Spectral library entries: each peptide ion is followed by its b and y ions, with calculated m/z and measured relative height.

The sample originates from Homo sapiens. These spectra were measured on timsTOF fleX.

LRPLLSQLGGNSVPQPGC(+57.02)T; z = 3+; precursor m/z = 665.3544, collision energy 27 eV
#1 280.096 | 1.00 y(2)
#2 434.170 | 0.55 y(4)
#3 461.298 | 0.70 b(8)^2
#4 489.808 | 0.67 b(9)^2
#5 575.341 | 0.78 b(11)^2
#6 593.413 | 0.44 b(5)
#7 618.857 | 0.55 b(12)^2
#8 659.282 | 0.93 y(6)
#9 668.391 | 0.38 b(13)^2
#10 680.445 | 0.61 b(6)
#11 780.946 | 0.28 b(15)^2
#12 808.504 | 0.16 b(7)
#13 857.984 | 0.47 b(17)^2
#14 921.588 | 0.45 b(8)
#15 937.999 | 0.44 b(18)^2
#16 959.425 | 0.37 y(9)
#17 1035.631 | 0.30 b(10)
#18 1073.468 | 0.27 y(11)
#19 1149.674 | 0.28 b(11)
#20 1186.552 | 0.07 y(12)
#21 1236.706 | 0.50 b(12)

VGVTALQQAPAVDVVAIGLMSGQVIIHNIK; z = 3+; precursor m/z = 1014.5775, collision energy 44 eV
#1 357.213 | 0.62 b(4)
#2 374.240 | 0.64 y(3)
#3 428.250 | 0.60 b(5)
#4 511.299 | 0.50 y(4)
#5 511.311 | 0.40 y(9)^2
#6 541.334 | 0.60 b(6)
#7 554.827 | 0.94 y(10)^2
#8 624.383 | 0.60 y(5)
#9 669.393 | 0.72 b(7)
#10 737.467 | 0.77 y(6)
#11 761.942 | 0.29 y(14)^2
#12 797.452 | 1.00 b(8)
#13 797.461 | 0.31 y(15)^2
#14 836.535 | 0.61 y(7)
#15 868.489 | 0.09 b(9)
#16 954.043 | 0.53 y(18)^2
#17 964.594 | 0.18 y(8)
#18 1021.615 | 0.08 y(9)
#19 1087.622 | 0.25 y(21)^2
#20 1108.647 | 0.36 y(10)
#21 1123.141 | 0.43 y(22)^2
#22 1135.647 | 0.09 b(12)
#23 1187.170 | 0.48 y(23)^2
#24 1239.688 | 0.19 y(11)
#25 1251.199 | 0.44 y(24)^2
#26 1409.793 | 0.44 y(13)

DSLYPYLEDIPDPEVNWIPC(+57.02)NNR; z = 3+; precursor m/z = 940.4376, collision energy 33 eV
#1 316.150 | 0.66 b(3)
#2 330.648 | 0.48 y(5)^2
#3 479.214 | 0.99 b(4)
#4 480.229 | 1.00 y(7)^2
#5 537.251 | 0.52 y(8)^2
#6 563.235 | 0.36 y(4)
#7 586.785 | 0.54 y(9)^2
#8 651.306 | 0.35 y(10)^2
#9 660.288 | 0.80 y(5)
#10 699.833 | 0.51 y(11)^2
#11 739.330 | 0.47 b(6)
#12 773.372 | 0.39 y(6)
#13 805.873 | 0.64 y(13)^2
#14 852.414 | 0.46 b(7)
#15 862.415 | 0.36 y(14)^2
#16 959.452 | 0.45 y(7)
#17 981.456 | 0.20 b(8)
#18 984.449 | 0.57 y(16)^2
#19 1040.991 | 0.81 y(17)^2
#20 1073.495 | 0.34 y(8)
#21 1096.483 | 0.27 b(9)
#22 1171.050 | 0.46 y(19)^2
#23 1172.563 | 0.37 y(9)
#24 1209.567 | 0.41 b(10)
#25 1252.581 | 0.46 y(20)^2
#26 1306.620 | 0.43 b(11)
#27 1647.742 | 0.44 b(14)

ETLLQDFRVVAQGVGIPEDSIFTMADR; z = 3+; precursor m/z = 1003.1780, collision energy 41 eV
#1 593.271 | 0.14 y(5)
#2 641.293 | 0.44 y(11)^2
#3 740.340 | 0.29 y(6)
#4 804.390 | 0.26 y(15)^2
#5 853.424 | 0.16 y(7)
#6 903.938 | 0.09 y(17)^2
#7 940.456 | 0.16 y(8)
#8 1003.007 | 1.00 y(19)^2
#9 1003.521 | 0.50 b(8)
#10 1184.525 | 0.18 y(10)
#11 1281.578 | 0.21 y(11)
#12 1394.662 | 0.25 y(12)
#13 1451.683 | 0.08 y(13)
#14 1607.773 | 0.16 y(15)

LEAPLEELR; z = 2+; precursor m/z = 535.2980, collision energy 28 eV
#1 243.134 | 0.47 b(2)
#2 314.171 | 0.30 b(3)
#3 417.246 | 0.23 y(3)
#4 546.288 | 0.25 y(4)
#5 653.350 | 0.35 b(6)
#6 659.372 | 0.33 y(5)
#7 756.425 | 1.00 y(6)
#8 827.462 | 0.34 y(7)
#9 956.505 | 0.27 y(8)

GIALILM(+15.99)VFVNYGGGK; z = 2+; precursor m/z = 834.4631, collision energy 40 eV
#1 242.150 | 0.89 b(3)
#2 355.234 | 0.75 b(4)
#3 468.318 | 0.83 b(5)
#4 841.420 | 1.00 y(8)
#5 1200.608 | 0.12 y(11)
#6 1313.692 | 0.62 y(12)
#7 1426.776 | 0.35 y(13)
#8 1497.813 | 0.52 y(14)

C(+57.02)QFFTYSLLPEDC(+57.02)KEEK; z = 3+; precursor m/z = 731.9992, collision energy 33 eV
#1 289.096 | 0.81 b(2)
#2 404.679 | 0.56 y(6)^2
#3 436.165 | 0.28 b(3)
#4 469.200 | 0.40 y(7)^2
#5 517.727 | 0.61 y(8)^2
#6 574.269 | 0.46 y(9)^2
#7 583.233 | 0.23 b(4)
#8 630.811 | 0.66 y(10)^2
#9 674.327 | 0.39 y(11)^2
#10 684.281 | 0.27 b(5)
#11 693.324 | 0.15 y(5)
#12 755.858 | 0.33 y(12)^2
#13 806.382 | 0.61 y(13)^2
#14 808.351 | 0.33 y(6)
#15 847.344 | 0.57 b(6)
#16 879.916 | 0.43 y(14)^2
#17 934.376 | 0.64 b(7)
#18 937.393 | 0.14 y(7)
#19 953.451 | 0.63 y(15)^2
#20 1034.446 | 1.00 y(8)
#21 1047.460 | 0.40 b(8)
#22 1147.530 | 0.32 y(9)
#23 1160.545 | 0.17 b(9)

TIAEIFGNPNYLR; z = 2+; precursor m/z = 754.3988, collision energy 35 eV
#1 215.139 | 0.30 b(2)
#2 286.176 | 0.42 b(3)
#3 288.203 | 0.54 y(2)
#4 415.219 | 0.86 b(4)
#5 451.266 | 0.35 y(3)
#6 528.303 | 0.46 b(5)
#7 565.309 | 0.49 y(4)
#8 662.362 | 0.36 y(5)
#9 675.371 | 0.50 b(6)
#10 732.393 | 0.18 b(7)
#11 776.405 | 0.50 y(6)
#12 833.426 | 1.00 y(7)
#13 846.436 | 0.55 b(8)
#14 980.495 | 0.80 y(8)
#15 1093.579 | 0.53 y(9)
#16 1222.621 | 0.13 y(10)
#17 1293.659 | 0.21 y(11)

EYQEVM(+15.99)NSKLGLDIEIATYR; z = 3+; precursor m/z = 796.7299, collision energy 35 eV
#1 376.701 | 0.74 y(6)^2
#2 439.230 | 0.36 y(3)
#3 490.756 | 0.37 y(8)^2
#4 510.267 | 0.49 y(4)
#5 550.214 | 0.68 b(4)
#6 575.809 | 0.80 y(10)^2
#7 619.790 | 0.69 b(10)^2
#8 623.351 | 0.67 y(5)
#9 649.283 | 0.49 b(5)
#10 696.398 | 0.63 y(12)^2
#11 704.842 | 0.80 b(12)^2
#12 752.394 | 0.28 y(6)
#13 796.936 | 0.47 y(14)^2
#14 865.478 | 0.18 y(7)
#15 870.453 | 1.00 y(15)^2
#16 919.988 | 0.46 y(16)^2
#17 980.505 | 0.48 y(8)
#18 997.393 | 0.39 b(8)
#19 1048.538 | 0.40 y(18)^2
#20 1093.589 | 0.23 y(9)
#21 1150.610 | 0.09 y(10)